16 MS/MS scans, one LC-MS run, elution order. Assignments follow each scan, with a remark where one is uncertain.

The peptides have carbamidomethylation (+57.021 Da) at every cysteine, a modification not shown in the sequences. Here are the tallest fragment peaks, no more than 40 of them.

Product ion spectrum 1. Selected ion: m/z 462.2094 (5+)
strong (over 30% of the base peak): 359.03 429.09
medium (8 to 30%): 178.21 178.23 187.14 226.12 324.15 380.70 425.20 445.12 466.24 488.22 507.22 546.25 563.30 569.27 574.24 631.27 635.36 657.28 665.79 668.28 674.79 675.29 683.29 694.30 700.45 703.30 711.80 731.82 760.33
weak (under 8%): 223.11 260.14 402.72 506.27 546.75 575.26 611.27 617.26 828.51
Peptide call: LTWHSYPSEDDDKKDDK(gg)N - 35% / LTWHSYPSEDDDK(gg)KDDKN - 15% / LTWHSYPSEDDDKK(gg)DDKN - 15% / anything else - 35%
These differ only in where the modification sits.
Labelled peaks (best match): 187.14: a2+, 507.22: y12+++, 546.25: y8++, 657.28: b11-H2O++, 668.28: y10++, 711.80: y11++, 760.33: y12++

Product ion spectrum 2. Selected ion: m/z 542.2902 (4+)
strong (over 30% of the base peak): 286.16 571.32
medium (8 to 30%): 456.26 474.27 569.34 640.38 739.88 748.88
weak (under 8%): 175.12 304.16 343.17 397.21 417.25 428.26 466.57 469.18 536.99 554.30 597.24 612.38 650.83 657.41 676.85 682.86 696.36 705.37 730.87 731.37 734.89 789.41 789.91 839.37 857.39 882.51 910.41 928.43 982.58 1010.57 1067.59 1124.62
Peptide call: RGEIIAK(gg)QGGGGGGGSVPGIER - 99%
Bond coverage: 16 of 21
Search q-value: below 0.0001
Labelled peaks: 175.12: y1+, 286.16: y5++, 304.16: y2+, 343.17: b3+, 397.21: internal-PGIE, 417.25: y3+, 428.26: a4+, 456.26: b4+, 474.27: y4+, 554.30: y5-NH3+, 569.34: b5+, 571.32: y5+, 612.38: a6+, 640.38: b6+, 676.85: b14++, 696.36: b15-H2O++, 705.37: b15++, 739.88: b16-H2O++, 748.88: b16++, 789.41: b17-H2O++, 789.91: b17-H2O++ M+1, 882.51: b7+, 982.58: a8+, 1010.57: b8+, 1067.59: b9+, 1124.62: b10+

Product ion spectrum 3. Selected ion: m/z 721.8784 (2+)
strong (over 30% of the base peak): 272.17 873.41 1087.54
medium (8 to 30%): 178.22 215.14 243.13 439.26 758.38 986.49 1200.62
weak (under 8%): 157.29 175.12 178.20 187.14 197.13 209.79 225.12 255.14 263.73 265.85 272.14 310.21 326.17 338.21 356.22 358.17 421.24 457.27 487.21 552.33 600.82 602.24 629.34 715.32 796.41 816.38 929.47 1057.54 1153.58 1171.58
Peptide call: ELLTLDEK(gg)DPR - 99%
Bond coverage: 8 of 10
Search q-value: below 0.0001
Labelled peaks: 175.12: y1+, 215.14: a2+, 225.12: b2-H2O+, 243.13: b2+, 255.14: y2-NH3+, 272.17: y2+, 338.21: b3-H2O+, 356.22: b3+, 439.26: b4-H2O+, 457.27: b4+, 487.21: internal-DEK(gg), 552.33: b5-H2O+, 600.82: y9++, 602.24: internal-DEK(gg)D, 629.34: y4+, 758.38: y5+, 796.41: b7-H2O+, 873.41: y6+, 986.49: y7+, 1087.54: y8+, 1153.58: b9-H2O+, 1171.58: b9+, 1200.62: y9+

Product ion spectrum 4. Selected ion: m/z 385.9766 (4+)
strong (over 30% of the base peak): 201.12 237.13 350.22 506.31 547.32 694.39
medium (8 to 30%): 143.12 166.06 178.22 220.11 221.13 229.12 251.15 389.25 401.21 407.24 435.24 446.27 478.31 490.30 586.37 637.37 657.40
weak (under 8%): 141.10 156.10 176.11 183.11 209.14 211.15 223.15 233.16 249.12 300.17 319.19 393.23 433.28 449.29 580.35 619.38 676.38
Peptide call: VHLVGIDIFTGK(gg)K - 98%
Bond coverage: 8 of 12
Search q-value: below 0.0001
Labelled peaks: 183.11: y4+++, 201.12: internal-ID-CO, 209.14: a2+, 221.13: internal-FT-CO, 223.15: internal-HL-CO, 229.12: internal-ID, 237.13: b2+, 249.12: internal-FT, 251.15: internal-HL, 300.17: internal-GK(gg), 350.22: b3+, 389.25: y2+, 401.21: internal-TGK(gg), 407.24: internal-HLVG, 446.27: y3+, 449.29: b4+, 478.31: a5+, 506.31: b5+, 547.32: y4+, 676.38: y5-H2O+, 694.39: y5+

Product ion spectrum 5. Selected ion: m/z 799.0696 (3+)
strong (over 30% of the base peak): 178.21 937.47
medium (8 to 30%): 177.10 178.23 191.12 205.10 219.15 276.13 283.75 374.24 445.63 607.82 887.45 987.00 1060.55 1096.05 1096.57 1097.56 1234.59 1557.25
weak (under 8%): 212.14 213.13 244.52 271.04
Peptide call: GFAFVTFDDHDTVDK(gg)IVVQK - 85% / anything else - 15%
Bond coverage: 5 of 19
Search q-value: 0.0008
Labelled peaks: 177.10: a2+, 205.10: b2+, 276.13: b3+, 374.24: y3+, 937.47: y15++, 987.00: y16++, 1060.55: y17++, 1096.05: y18++

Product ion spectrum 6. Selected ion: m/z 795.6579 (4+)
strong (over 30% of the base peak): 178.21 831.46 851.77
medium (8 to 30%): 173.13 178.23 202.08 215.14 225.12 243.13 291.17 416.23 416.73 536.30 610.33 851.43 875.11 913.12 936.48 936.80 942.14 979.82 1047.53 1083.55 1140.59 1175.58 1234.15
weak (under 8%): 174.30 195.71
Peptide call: ELISNASDALDK(gg)IRYESLTDPSKLDSGK - 90%
Bond coverage: 9 of 27
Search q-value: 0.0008
Labelled peaks: 202.08: internal-SN, 215.14: a2+, 225.12: b2-H2O+, 243.13: b2+, 291.17: y3+, 416.23: y8++, 610.33: b6-H2O+, 831.46: y8+, 851.43: y22+++, 851.77: y22+++ M+1, 875.11: y23+++, 913.12: y24+++, 942.14: y25+++, 979.82: y26+++, 1047.53: y10+, 1083.55: y18++

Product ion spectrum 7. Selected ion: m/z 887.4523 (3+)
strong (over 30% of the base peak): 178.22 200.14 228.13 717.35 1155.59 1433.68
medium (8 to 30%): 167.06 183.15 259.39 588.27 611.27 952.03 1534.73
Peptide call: NIVVMEEVVITPPYQVENCK(gg)GK - 45% / NIVVMEEVVITPPYQVENCKGK(gg) - 15% / anything else - 40%
These differ only in where the modification sits.
Labelled peaks (best match): 200.14: a2+, 228.13: b2+, 717.35: y11++, 1433.68: y11+, 1534.73: y12+

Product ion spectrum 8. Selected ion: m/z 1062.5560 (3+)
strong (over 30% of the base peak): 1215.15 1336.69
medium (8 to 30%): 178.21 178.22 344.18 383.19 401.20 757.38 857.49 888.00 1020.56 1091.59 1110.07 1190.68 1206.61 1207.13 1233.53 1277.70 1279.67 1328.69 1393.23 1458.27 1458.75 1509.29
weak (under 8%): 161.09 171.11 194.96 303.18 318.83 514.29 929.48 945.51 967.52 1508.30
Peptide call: AVTELNEPLSNEDRNLLSVAYK(gg)NVVGAR - 90%
Bond coverage: 12 of 27
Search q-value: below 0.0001
Labelled peaks: 171.11: b2+, 303.18: y3+, 344.18: internal-TEL, 383.19: b4-H2O+, 401.20: b4+, 514.29: b5+, 757.38: b7+, 857.49: y7+, 967.52: b9+, 1020.56: y8+, 1091.59: y9+, 1110.07: y19++, 1190.68: y10+, 1206.61: y21-NH3++, 1215.15: y21++, 1277.70: y11+, 1279.67: y22++, 1336.69: y23++, 1393.23: y24++, 1508.30: y26++

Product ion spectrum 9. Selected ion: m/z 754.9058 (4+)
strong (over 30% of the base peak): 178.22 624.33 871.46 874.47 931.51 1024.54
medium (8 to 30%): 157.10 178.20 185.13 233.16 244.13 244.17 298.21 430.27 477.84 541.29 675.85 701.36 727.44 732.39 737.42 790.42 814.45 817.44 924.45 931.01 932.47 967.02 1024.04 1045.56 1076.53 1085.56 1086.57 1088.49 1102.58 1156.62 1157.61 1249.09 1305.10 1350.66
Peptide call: KGTDLWLGVDALGLNIYEKDDK(gg)LTPK - 45% / KGTDLWLGVDALGLNIYEK(gg)DDKLTPK - 35% / KGTDLWLGVDALGLNIYEKDDKLTPK(gg) - 10%
These differ only in where the modification sits.
Labelled peaks (best match): 244.17: y2+, 675.85: y10++, 701.36: b6+, 732.39: y11++, 814.45: b7+, 871.46: b8+, 874.47: y14++, 931.01: y15++, 931.51: y15++ M+1, 1024.04: y17++, 1024.54: y17++ M+1, 1085.56: b10+, 1086.57: b10+ M+1, 1156.62: b11+, 1157.61: b11+ M+1, 1350.66: y10+

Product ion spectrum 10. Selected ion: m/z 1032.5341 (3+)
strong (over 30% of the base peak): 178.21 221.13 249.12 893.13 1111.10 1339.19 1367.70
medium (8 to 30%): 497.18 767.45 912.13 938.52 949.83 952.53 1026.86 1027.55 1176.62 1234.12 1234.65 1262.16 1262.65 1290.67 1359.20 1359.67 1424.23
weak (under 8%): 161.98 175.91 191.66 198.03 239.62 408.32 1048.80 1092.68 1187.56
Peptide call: TFIGPGGNMPGYLRPETAQGIFLNFK(gg)R - 90%
Bond coverage: 9 of 26
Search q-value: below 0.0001
Labelled peaks: 221.13: a2+, 249.12: b2+, 912.13: y24+++, 938.52: y6+, 949.83: y25+++, 952.53: y15++, 1026.86: p-NH3+++, 1111.10: y18++, 1176.62: y19++, 1262.16: y21++, 1290.67: y22++, 1339.19: y23++, 1359.20: y24-NH3++, 1367.70: y24++, 1424.23: y25++

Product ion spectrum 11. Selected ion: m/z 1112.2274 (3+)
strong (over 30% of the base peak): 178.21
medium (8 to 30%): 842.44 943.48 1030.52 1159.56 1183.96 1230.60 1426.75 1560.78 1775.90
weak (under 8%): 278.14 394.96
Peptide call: VSVYLQNWSHVLSYVSK(gg)AESTPEIAEQR - 90%
Bond coverage: 7 of 27
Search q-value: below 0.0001
Labelled peaks: 842.44: y7+, 943.48: y8+, 1030.52: y9+, 1159.56: y10+, 1230.60: y11+, 1426.75: b12+, 1775.90: b15+

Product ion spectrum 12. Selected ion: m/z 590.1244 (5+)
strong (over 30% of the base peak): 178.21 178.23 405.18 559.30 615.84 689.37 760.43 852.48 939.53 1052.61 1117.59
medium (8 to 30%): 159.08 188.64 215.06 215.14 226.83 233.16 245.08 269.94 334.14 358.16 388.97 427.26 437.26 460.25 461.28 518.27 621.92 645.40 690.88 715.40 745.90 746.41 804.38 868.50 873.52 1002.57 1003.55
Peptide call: DAFALAK(gg)EKAPSIIFIDELDAIGTKR - 50% / DAFALAKEK(gg)APSIIFIDELDAIGTKR - 40%
These differ only in where the modification sits.
Labelled peaks (best match): 159.08: a2+, 245.08: internal-DE, 334.14: b3+, 358.16: internal-IDE, 405.18: b4+, 437.26: y8++, 461.28: y4+, 518.27: b5+, 559.30: y10++, 615.84: y11++, 645.40: y6+, 689.37: y12++, 745.90: y13++, 746.41: y13++ M+1, 760.43: y7+, 873.52: y8+, 1002.57: y9+, 1117.59: y10+

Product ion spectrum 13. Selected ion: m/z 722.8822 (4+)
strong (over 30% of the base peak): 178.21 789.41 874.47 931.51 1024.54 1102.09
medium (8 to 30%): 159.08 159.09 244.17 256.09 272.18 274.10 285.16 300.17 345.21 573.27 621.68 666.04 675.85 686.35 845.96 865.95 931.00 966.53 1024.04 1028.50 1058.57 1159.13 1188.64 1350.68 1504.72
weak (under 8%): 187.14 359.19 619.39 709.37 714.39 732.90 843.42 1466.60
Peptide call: GTDLWLGVDALGLNIYEKDDK(gg)LTPK - 60% / GTDLWLGVDALGLNIYEK(gg)DDKLTPK - 35%
These differ only in where the modification sits.
Labelled peaks (best match): 159.08: b2+, 159.09: imm W, 244.17: y2+, 256.09: b3-H2O+, 272.18: internal-LW-CO, 274.10: b3+, 285.16: internal-GLN, 300.17: internal-LW, 345.21: y3+, 573.27: b5+, 675.85: y10++, 686.35: b6+, 789.41: y12++, 845.96: y13++, 865.95: y14-NH3++, 874.47: y14++, 931.00: y15++, 966.53: y16++, 1024.04: y17++, 1024.54: y17++ M+1, 1028.50: b10+, 1058.57: y8+, 1102.09: y19++, 1350.68: y10+

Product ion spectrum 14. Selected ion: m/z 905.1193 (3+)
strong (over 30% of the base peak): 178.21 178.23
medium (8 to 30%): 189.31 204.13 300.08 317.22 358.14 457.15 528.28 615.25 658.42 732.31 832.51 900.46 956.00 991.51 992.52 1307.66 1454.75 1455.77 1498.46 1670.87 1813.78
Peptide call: EVM(ox)QEVAQLSQFDEELYK(gg)VIGK - 90%
Bond coverage: 7 of 21
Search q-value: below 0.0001
Labelled peaks: 204.13: y2+, 317.22: y3+, 358.14: b3-H2O+, 615.25: b5-H2O+, 658.42: y5+, 732.31: b6+, 956.00: y15++, 991.51: y16++, 1307.66: y10+, 1454.75: y11+

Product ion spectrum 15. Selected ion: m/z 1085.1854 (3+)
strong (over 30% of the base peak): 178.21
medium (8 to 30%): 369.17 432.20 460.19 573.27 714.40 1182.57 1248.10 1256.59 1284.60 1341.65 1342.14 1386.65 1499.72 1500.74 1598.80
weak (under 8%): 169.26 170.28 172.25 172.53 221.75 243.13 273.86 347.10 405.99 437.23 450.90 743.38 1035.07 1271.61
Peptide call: IEGCIIGFDEYMNLVLDDAEEIHSK(gg)TK - 90%
Bond coverage: 11 of 26
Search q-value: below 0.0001
Labelled peaks: 243.13: b2+, 460.19: b4+, 573.27: b5+, 714.40: y5+, 743.38: b7+, 1182.57: y19++, 1271.61: y10+, 1284.60: y21++, 1386.65: y11+, 1499.72: y12+, 1500.74: y12+ M+1, 1598.80: y13+

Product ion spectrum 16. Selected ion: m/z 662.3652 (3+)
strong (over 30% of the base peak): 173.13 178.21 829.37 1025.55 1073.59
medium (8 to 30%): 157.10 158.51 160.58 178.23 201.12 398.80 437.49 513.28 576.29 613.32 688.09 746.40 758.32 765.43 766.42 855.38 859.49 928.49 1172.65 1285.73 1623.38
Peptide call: SLADELALVDVLEDK(gg)LK - 80% / SLADELALVDVLEDKLK(gg) - 10%
These differ only in where the modification sits.
Labelled peaks (best match): 173.13: a2+, 201.12: b2+, 746.40: y5+, 859.49: y6+, 1073.59: y8+, 1172.65: y9+, 1285.73: y10+
Likely also present: HNIMDFAMPYFIQVMK, 3+, precursor 662.32. Ions: 765.43: y6+, 829.37: b7+, 928.49: y7+, 1025.55: y8+

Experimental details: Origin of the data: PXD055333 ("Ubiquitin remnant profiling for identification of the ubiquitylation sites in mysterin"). The biological material was derived from Homo sapiens. The sample: strain: HEK293T; material: cells; genotype: mysterin wild type overexpression; extract: K-ε-GG ubiquitin remnant peptide enrichment. Proteolysis: trypsin. MS/MS on Orbitrap Fusion Lumos, fragmentation by HCD.